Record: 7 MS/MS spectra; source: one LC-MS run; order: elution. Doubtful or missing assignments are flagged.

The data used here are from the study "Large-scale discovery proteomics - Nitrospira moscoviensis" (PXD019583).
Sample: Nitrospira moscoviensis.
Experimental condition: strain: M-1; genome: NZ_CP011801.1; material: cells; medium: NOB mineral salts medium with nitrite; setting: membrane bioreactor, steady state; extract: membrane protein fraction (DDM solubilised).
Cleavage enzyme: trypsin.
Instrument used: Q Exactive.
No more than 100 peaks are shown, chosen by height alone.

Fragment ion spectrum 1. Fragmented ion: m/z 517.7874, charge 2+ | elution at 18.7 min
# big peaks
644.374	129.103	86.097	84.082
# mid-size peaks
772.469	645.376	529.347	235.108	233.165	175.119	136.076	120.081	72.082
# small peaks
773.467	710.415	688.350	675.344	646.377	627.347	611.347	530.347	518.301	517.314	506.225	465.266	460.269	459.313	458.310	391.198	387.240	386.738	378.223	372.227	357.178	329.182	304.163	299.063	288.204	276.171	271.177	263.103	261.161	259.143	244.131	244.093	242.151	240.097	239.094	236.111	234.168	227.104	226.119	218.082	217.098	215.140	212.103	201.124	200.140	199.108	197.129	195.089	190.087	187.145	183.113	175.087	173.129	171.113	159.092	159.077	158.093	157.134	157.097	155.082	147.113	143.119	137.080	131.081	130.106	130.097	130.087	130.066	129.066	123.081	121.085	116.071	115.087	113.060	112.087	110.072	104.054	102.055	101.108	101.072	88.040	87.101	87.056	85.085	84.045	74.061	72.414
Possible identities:
* DFKDAGLLR, 98%
Bond coverage: 7 of 8 | Termini: one end was not made by the enzyme
Ions assigned:
175.12: y1+
288.20: y2+
458.31: y4+
529.35: y5+
644.37: y6+
772.47: y7+
386.74: y7++
460.27: y8++
263.10: b2+
391.20: b3+
506.23: b4+
158.09: y1-NH3+
271.18: y2-NH3+
627.35: y6-NH3+
378.22: y7-NH3++
88.04: a1+
235.11: a2+
101.07: internal-AG-CO
129.07: internal-AG
143.12: internal-GL-CO
171.11: internal-GL
242.15: internal-AGL
244.09: internal-DAG
244.13: internal-KD
276.17: internal-FK
357.18: internal-DAGL
84.08: Imm-K-NH3
86.10: Imm-L/I
101.11: Imm-K
112.09: Imm-R-NH3
120.08: Imm-F
85.09: Imm-K-NH3 isotope
87.10: Imm-L/I isotope
121.09: Imm-F isotope
236.11: a2+ isotope
387.24: y7++ isotope
459.31: y4+ isotope
530.35: y5+ isotope
645.38: y6+ isotope
646.38: y6+ 2nd isotope
773.47: y7+ isotope

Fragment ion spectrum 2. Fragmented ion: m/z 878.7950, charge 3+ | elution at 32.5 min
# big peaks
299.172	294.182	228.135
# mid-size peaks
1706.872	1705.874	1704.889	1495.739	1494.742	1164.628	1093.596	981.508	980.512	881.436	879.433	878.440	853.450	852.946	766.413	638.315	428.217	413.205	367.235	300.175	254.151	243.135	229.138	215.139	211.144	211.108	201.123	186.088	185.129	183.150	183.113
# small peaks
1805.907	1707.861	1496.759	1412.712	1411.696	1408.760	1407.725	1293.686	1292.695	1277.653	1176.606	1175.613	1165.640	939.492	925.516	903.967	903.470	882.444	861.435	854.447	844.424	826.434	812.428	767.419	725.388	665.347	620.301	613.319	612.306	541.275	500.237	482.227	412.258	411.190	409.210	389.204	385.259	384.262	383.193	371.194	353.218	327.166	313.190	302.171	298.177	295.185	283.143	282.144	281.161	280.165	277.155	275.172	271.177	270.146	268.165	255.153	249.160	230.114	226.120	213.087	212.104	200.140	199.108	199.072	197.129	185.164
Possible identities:
* INALESSLTPLSDQALVDKTQDFK picked at isotope +1, 99%
Bond coverage: 16 of 23
Ions assigned:
294.18: y2+
409.21: y3+
638.32: y5+
766.41: y6+
881.44: y7+
980.51: y8+
1093.60: y9+
1164.63: y10+
1292.70: y11+
1407.73: y12+
1494.74: y13+
1704.89: y15+
852.95: y15++
903.47: y16++
228.14: b2+
299.17: b3+
412.26: b4+
277.16: y2-NH3+
620.30: y5-H2O+
844.42: y15-NH3++
211.11: b2-NH3+
281.16: b3-H2O+
282.14: b3-NH3+
200.14: a2+
271.18: a3+
384.26: a4+
183.11: internal-SL-H2O
183.15: internal-PL-CO
185.13: internal-AL
186.09: internal-NA
197.13: internal-LT-H2O
199.11: internal-TP
201.12: internal-SL
211.14: internal-PL
212.10: internal-TQ-H2O
215.14: internal-LT
230.11: internal-TQ
243.14: internal-LE
280.17: internal-PLS-H2O
298.18: internal-PLS
302.17: internal-SLT
313.19: internal-QAL
389.20: internal-SSLT
413.21: internal-PLSD
428.22: internal-NALE
229.14: b2+ isotope
295.19: y2+ isotope
300.18: b3+ isotope
767.42: y6+ isotope
853.45: y15++ isotope
882.44: y7+ isotope
903.97: y16++ isotope
981.51: y8+ isotope
1165.64: y10+ isotope
1495.74: y13+ isotope

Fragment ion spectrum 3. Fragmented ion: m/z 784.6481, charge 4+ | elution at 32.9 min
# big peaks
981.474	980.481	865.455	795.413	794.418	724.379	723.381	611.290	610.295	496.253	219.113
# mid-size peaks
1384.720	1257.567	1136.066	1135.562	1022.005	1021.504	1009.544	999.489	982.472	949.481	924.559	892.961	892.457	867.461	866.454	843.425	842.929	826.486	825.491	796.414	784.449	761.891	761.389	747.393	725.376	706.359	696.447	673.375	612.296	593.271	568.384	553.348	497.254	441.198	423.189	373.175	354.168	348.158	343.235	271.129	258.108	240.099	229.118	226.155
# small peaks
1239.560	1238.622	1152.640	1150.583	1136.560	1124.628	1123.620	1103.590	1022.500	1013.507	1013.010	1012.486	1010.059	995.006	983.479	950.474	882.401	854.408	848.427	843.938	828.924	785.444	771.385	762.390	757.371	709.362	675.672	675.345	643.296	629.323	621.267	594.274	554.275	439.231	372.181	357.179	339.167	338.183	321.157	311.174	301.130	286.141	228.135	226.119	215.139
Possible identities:
* QAVPLHREQVGWHYT(-18.01)NSGIDAALNGTYR, 25%
* QAVPLHREQVGWHYTNS(-18.01)GIDAALNGTYR, 10%
The doubt is over which residue is modified.
Ions assigned, assuming the first:
338.18: y2+
439.23: y3+
496.25: y4+
610.30: y5+
723.38: y6+
794.42: y7+
865.46: y8+
980.48: y9+
1150.58: y11+
311.17: b8+++
1136.07: b20++
321.16: y2-NH3+
593.27: y5-NH3+
706.36: y6-NH3+
848.43: y8-NH3+
1384.72: b12-NH3+
761.39: b13-NH3++
842.93: b14-NH3++
228.14: internal-QV
229.12: internal-ID
240.10: internal-EQ-H2O
258.11: internal-EQ
286.14: internal-GID
301.13: internal-HY
339.17: internal-EQV-H2O
357.18: internal-EQV
373.18: internal-SGID
497.25: y4+ isotope
594.27: y5-NH3+ isotope
724.38: y6+ isotope
725.38: y6+ 2nd isotope
761.89: b13-NH3++ isotope
762.39: b13-NH3++ 2nd isotope
843.43: b14-NH3++ isotope
866.45: y8+ isotope
867.46: y8+ 2nd isotope
1136.56: b20++ isotope

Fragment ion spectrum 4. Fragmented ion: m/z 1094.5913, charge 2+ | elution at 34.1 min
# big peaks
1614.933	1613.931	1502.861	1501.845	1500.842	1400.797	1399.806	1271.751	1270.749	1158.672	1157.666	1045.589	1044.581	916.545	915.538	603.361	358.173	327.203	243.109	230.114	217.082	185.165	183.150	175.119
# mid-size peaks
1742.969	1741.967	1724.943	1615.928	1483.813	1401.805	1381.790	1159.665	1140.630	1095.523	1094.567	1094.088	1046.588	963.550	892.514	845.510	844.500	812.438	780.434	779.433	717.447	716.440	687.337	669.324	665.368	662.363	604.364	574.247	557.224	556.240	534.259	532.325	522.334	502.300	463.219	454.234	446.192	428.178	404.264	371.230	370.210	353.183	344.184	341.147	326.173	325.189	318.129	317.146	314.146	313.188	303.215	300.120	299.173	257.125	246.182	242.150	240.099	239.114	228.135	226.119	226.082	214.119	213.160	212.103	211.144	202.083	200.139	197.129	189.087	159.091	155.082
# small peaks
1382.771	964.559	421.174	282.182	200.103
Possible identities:
* SETQQLTELLEAQLAQTKR picked at isotope +1, 99%
Bond coverage: 17 of 18
Ions assigned:
175.12: y1+
303.22: y2+
404.26: y3+
532.33: y4+
603.36: y5+
716.44: y6+
844.50: y7+
915.54: y8+
1044.58: y9+
1157.67: y10+
1270.75: y11+
1399.81: y12+
1500.84: y13+
1613.93: y14+
1741.97: y15+
217.08: b2+
318.13: b3+
446.19: b4+
574.25: b5+
687.34: b6+
1140.63: y10-NH3+
1381.79: y12-H2O+
1382.77: y12-NH3+
1483.81: y13-NH3+
1724.94: y15-NH3+
300.12: b3-H2O+
428.18: b4-H2O+
556.24: b5-H2O+
557.22: b5-NH3+
669.32: b6-H2O+
189.09: a2+
1094.09: parent++
200.10: internal-AQ
212.10: internal-TQ-H2O
230.11: internal-TQ
242.15: internal-QL
257.13: internal-QQ
313.19: internal-AQL
326.17: internal-LTE-H2O
344.18: internal-LTE
358.17: internal-TQQ
370.21: internal-QQL
604.36: y5+ isotope
717.45: y6+ isotope
845.51: y7+ isotope
916.55: y8+ isotope
1045.59: y9+ isotope
1046.59: y9+ 2nd isotope
1158.67: y10+ isotope
1271.75: y11+ isotope
1400.80: y12+ isotope
1401.81: y12+ 2nd isotope
1501.85: y13+ isotope
1502.86: y13+ 2nd isotope
1614.93: y14+ isotope
1615.93: y14+ 2nd isotope
1742.97: y15+ isotope

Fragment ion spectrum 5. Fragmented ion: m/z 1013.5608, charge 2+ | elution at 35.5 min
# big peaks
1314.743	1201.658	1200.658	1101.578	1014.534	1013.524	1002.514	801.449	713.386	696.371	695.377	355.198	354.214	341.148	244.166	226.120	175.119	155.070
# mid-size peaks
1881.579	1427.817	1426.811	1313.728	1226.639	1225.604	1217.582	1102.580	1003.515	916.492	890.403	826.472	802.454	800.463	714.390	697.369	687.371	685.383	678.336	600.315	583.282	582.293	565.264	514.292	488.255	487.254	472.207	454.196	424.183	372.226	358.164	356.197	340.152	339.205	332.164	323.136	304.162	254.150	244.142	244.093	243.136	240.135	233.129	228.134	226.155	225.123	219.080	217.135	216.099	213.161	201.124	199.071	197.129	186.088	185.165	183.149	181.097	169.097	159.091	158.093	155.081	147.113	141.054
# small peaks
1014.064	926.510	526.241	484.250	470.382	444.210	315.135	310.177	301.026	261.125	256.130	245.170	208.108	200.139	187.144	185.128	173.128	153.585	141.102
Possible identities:
* (+27.99)-LTDNKLIVVSDLSLDQPK, 90%
Bond coverage: 14 of 17
Ions assigned:
147.11: y1+
244.17: y2+
372.23: y3+
487.25: y4+
687.37: y6+
800.46: y7+
1002.51: y9+
1101.58: y10+
1200.66: y11+
1313.73: y12+
1426.81: y13+
243.14: b2+
358.16: b3+
472.21: b4+
713.39: b6+
826.47: b7+
226.16: y2-H2O+
354.21: y3-H2O+
355.20: y3-NH3+
225.12: b2-H2O+
340.15: b3-H2O+
454.20: b4-H2O+
582.29: b5-H2O+
583.28: b5-NH3+
695.38: b6-H2O+
696.37: b6-NH3+
444.21: a4+
341.15: internal-DQP
245.17: y2+ isotope
488.26: y4+ isotope
697.37: b6-NH3+ isotope
714.39: b6+ isotope
1003.52: y9+ isotope
1102.58: y10+ isotope
1201.66: y11+ isotope
1427.82: y13+ isotope

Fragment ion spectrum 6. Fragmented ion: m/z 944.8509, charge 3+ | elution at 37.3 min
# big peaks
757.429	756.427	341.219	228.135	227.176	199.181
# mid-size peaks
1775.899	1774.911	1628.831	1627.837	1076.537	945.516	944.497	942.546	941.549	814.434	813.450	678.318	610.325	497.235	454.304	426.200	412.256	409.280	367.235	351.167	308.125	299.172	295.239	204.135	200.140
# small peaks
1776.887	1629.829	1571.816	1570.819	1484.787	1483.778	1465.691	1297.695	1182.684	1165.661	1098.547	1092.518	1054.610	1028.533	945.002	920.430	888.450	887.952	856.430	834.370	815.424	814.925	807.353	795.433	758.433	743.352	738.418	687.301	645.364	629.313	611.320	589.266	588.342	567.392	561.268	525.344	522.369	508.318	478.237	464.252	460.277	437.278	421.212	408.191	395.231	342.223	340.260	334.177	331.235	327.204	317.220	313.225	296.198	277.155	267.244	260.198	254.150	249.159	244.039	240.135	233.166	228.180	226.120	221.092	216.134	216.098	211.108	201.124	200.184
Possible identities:
* LLINLASGYLFGSGEDQLK(+57.02)PAGAEALK, 75%
Ions assigned:
260.20: y2+
331.24: y3+
460.28: y4+
588.34: y6+
756.43: y8+
941.55: y9+
1054.61: y10+
1182.68: y11+
1297.70: y12+
1483.78: y14+
1570.82: y15+
1627.84: y16+
814.43: y16++
1774.91: y17+
887.95: y17++
227.18: b2+
340.26: b3+
454.30: b4+
567.39: b5+
313.23: y3-H2O+
738.42: y8-H2O+
1165.66: y11-NH3+
437.28: b4-NH3+
199.18: a2+
216.10: internal-ASG
226.12: internal-PAG
299.17: internal-NLA
308.13: internal-SGY
334.18: internal-GYL
341.22: internal-LIN
412.26: internal-INLA
421.21: internal-SGYL
426.20: internal-PAGAE
497.24: internal-PAGAEA
200.18: a2+ isotope
228.18: b2+ isotope
342.22: internal-LIN isotope
757.43: y8+ isotope
758.43: y8+ 2nd isotope
888.45: y17++ isotope
942.55: y9+ isotope
1484.79: y14+ isotope
1571.82: y15+ isotope
1628.83: y16+ isotope
1629.83: y16+ 2nd isotope

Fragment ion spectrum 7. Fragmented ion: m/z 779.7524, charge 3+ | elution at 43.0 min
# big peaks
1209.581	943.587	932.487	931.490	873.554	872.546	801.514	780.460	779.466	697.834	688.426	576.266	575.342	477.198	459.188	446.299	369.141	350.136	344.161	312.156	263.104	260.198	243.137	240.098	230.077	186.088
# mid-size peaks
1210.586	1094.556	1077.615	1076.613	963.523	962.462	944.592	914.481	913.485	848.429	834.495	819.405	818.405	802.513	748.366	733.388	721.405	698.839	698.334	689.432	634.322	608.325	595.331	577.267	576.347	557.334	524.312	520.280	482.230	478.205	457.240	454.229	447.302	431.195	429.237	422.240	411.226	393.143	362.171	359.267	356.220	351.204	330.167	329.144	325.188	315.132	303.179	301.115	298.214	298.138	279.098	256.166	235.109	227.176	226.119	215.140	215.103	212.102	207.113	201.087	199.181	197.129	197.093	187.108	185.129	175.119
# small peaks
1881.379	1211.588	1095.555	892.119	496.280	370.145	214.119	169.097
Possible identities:
* (+27.99)-VSFDVNKLYDNAAAIIESVIK, 75%
* VS(+27.99)FDVNKLYDNAAAIIESVIK, 10%
The doubt is over which residue is modified.
Ions assigned, assuming the first:
260.20: y2+
359.27: y3+
446.30: y4+
575.34: y5+
688.43: y6+
801.51: y7+
872.55: y8+
943.59: y9+
215.10: b2+
362.17: b3+
477.20: b4+
576.27: b5+
818.41: b7+
931.49: b8+
1094.56: b9+
1209.58: b10+
697.83: b12++
215.14: y4-NH3++
557.33: y5-H2O+
197.09: b2-H2O+
344.16: b3-H2O+
459.19: b4-H2O+
913.49: b8-H2O+
457.24: b8-H2O++
187.11: a2+
185.13: internal-AI
186.09: internal-NA
199.18: internal-II-CO
207.11: internal-SF-CO
214.12: internal-VN
227.18: internal-II
230.08: internal-DN
235.11: internal-SF
243.14: internal-IE
256.17: internal-AAI
263.10: internal-FD
279.10: internal-YD
298.21: internal-AII
301.12: internal-DNA
312.16: internal-IES-H2O
329.14: internal-DVN
330.17: internal-IES
350.14: internal-SFD
356.22: internal-IIE
393.14: internal-YDN
429.24: internal-IESV
520.28: internal-KLYD
447.30: y4+ isotope
478.21: b4+ isotope
576.35: y5+ isotope
577.27: b5+ isotope
689.43: y6+ isotope
698.33: b12++ isotope
698.84: b12++ 2nd isotope
802.51: y7+ isotope
873.55: y8+ isotope
914.48: b8-H2O+ isotope
932.49: b8+ isotope
944.59: y9+ isotope
1095.56: b9+ isotope
1210.59: b10+ isotope
1211.59: b10+ 2nd isotope